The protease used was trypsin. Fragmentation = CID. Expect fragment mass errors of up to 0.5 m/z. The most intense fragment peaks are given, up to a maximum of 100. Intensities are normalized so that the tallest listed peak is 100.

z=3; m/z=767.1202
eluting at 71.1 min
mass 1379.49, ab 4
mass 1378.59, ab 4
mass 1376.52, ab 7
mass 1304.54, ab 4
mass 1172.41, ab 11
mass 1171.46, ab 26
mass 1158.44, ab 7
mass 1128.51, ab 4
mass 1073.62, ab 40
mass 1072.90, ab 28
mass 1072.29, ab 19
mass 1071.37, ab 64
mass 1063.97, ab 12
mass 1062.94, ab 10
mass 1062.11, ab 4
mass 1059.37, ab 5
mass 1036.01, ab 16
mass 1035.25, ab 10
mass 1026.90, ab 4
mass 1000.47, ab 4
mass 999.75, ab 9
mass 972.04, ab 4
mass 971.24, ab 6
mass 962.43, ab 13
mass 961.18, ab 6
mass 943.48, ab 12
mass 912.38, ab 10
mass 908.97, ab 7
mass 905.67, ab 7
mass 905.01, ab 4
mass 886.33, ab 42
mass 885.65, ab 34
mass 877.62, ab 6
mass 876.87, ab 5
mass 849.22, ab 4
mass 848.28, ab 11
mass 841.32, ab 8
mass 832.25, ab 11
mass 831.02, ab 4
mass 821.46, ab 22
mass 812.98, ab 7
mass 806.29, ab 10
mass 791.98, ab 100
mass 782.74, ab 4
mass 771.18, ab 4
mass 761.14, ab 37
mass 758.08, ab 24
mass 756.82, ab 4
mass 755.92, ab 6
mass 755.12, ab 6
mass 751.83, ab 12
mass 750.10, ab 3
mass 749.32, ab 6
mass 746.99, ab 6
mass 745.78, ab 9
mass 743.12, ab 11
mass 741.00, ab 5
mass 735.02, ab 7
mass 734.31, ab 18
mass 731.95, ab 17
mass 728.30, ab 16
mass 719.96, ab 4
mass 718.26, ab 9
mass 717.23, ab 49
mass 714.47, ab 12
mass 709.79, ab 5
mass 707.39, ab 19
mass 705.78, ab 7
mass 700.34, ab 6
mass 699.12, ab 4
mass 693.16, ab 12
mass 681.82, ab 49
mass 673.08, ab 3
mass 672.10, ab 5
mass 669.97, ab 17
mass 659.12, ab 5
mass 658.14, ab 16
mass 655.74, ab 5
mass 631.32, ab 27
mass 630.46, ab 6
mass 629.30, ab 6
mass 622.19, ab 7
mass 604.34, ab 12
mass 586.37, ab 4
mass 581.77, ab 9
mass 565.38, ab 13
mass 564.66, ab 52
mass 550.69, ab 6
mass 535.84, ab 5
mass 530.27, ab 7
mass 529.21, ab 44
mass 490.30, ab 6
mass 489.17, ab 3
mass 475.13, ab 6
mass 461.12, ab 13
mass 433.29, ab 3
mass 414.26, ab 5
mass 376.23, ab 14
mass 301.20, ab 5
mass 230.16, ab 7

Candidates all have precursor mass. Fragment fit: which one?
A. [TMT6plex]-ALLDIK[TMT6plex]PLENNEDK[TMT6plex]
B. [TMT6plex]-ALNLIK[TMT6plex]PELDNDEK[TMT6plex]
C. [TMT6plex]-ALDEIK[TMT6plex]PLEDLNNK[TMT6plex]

C. Matches among the b and y ions: 11 for A, 9 for B and 25 for C.

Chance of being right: 99%
Identified fragments: 301.20 b1+; 376.23 y1+; 414.26 b2+; 490.30 y2+; 529.21 b3+; 530.27 b3+ isotope; 564.66 b6++; 604.34 y3+ or b7-H2O++; 658.14 b4+; 659.12 b4+ isotope; 669.97 b8++; 717.23 y4+; 718.26 y4+ isotope; 734.31 b9++; 761.14 parent-H2O+++; 771.18 b5+; 791.98 b10++; 821.46 y10++; 832.25 y5+; 848.28 b11++; 886.33 y11++; 943.48 y12++; 962.43 b13++; 999.75 y13++; 1128.51 b6+; 1171.46 y8+; 1172.41 y8+ isotope